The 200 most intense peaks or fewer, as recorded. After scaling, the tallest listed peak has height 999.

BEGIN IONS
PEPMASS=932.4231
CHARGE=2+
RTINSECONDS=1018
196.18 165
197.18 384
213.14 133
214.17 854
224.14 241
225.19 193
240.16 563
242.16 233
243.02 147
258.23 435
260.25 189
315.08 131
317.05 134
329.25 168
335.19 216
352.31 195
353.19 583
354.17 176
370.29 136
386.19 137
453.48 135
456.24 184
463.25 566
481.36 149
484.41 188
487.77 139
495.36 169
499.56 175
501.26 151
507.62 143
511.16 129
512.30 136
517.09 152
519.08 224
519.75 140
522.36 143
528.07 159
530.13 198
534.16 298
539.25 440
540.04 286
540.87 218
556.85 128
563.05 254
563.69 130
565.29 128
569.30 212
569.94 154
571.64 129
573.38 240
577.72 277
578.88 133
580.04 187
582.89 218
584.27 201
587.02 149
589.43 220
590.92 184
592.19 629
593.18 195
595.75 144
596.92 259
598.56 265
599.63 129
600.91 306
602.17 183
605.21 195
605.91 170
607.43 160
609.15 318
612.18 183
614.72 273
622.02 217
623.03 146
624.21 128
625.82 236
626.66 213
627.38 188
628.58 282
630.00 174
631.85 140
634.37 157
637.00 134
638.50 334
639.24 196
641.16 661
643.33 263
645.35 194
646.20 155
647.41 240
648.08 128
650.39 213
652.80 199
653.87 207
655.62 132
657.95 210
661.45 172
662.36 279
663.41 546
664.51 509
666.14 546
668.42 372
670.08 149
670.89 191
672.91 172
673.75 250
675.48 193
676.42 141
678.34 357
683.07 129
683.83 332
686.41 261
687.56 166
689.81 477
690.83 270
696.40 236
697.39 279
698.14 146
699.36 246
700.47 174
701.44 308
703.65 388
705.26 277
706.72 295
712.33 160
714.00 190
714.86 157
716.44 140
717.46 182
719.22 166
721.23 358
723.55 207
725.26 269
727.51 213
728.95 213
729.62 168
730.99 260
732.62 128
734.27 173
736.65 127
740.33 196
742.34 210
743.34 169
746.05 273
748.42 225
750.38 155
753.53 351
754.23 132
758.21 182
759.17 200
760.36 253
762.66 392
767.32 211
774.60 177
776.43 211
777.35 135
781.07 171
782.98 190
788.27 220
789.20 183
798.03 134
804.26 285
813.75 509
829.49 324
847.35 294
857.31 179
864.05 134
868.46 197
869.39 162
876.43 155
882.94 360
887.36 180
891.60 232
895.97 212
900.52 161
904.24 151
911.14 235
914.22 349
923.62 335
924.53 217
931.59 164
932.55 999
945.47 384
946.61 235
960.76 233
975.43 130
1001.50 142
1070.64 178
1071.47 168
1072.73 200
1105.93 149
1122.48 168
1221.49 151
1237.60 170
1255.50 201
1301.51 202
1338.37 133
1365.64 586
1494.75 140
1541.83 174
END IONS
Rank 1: QIQEGADM(+15.99)QALAEKNSD [secure]
Modifications: oxidation on M8
Precursor mass error: +0.0 ppm
Share of listed intensity explained: 17%
Protein match: peptidylprolyl isomerase (Ccel_3089, B8I055)
Position in protein: 237-253
Organism: Ruminiclostridium cellulolyticum
Stretches of unproven order: Q1-I2, G5-A6, N15-D17
Assigned peaks: a2 at 214.17; y5 at 592.19; y13 at 1365.64; b3-NH3 at 353.19; y4 at 463.25; y6 at 663.41; b5-NH3 at 539.25; p-H2O^2 at 923.62; y8 at 847.35; b7-NH3 at 725.26; b2-H2O at 224.14; b2 at 242.16; y3 at 335.19; y7 at 776.43; b7 at 742.34; b3-H2O at 352.31; y5 13C at 593.18; b6 at 627.38; b3-NH3 13C at 354.17; y11 at 1237.60; y10 at 1122.48; b4-H2O at 481.36; y14 at 1494.75; b3 at 370.29; y7 13C at 777.35; y9 at 975.43

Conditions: The sample: organism: Ruminiclostridium cellulolyticum + Desulfovibrio vulgaris + Methanospirillum hungatei + Methanosaeta concilii; strain: H10 + Hildenborough + JF-1 + GP6; material: cells (quad-culture cell pellet); medium: modified VM medium with 10 g/L cellulose. The sample was digested using trypsin. Mass spectrometer LTQ Orbitrap Elite, fragmentation HCD. Low-resolution MS/MS; allow 0.5 m/z on fragment masses.